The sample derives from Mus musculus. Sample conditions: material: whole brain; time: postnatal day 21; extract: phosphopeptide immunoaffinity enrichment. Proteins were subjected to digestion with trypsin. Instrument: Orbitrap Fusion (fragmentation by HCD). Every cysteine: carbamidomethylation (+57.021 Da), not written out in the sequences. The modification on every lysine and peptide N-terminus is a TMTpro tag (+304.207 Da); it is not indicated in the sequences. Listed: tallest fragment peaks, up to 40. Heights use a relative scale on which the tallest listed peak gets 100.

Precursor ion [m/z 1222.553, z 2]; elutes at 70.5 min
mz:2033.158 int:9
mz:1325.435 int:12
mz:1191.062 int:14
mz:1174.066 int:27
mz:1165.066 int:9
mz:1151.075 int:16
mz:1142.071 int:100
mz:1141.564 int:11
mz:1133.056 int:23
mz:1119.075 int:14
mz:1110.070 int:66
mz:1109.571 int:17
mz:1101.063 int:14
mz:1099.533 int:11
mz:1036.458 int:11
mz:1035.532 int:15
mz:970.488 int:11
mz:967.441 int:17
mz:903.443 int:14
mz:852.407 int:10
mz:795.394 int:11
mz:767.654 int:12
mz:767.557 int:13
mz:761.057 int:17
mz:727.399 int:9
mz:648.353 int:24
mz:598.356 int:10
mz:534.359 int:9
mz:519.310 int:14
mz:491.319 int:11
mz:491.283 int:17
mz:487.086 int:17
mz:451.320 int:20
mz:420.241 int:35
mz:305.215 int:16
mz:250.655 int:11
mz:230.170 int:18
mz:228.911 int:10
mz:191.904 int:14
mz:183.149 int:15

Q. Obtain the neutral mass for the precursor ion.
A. Mass (neutral) 2443.091 Da, computed as (m/z − 1.00728) × 2.

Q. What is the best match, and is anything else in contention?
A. DVEM(+15.99)GNS(+79.97)VIEENEM(+15.99)K
P(correct): 0.90

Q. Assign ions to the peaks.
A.
* 305.215 = whole tag
* 420.241 = b1
* 451.320 = y1
* 491.319 = a2
* 519.310 = b2
* 534.359 = y2-CH4SO
* 598.356 = y2
* 648.353 = b3
* 727.399 = y3
* 795.394 = b4
* 852.407 = b5
* 970.488 = y5
* 1035.532 = y6-CH4SO
* 1099.533 = y6

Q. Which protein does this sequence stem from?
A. Excitatory amino acid transporter 1 (Slc1a3, P56564), residues 506 to 520.

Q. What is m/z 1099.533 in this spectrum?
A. m/z 1099.533 is assigned as y6, that is, the last 6 residues (EENEMK), charge 1+.

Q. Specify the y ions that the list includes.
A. y1, y2, y3, y5 and y6.

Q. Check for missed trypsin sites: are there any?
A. Zero.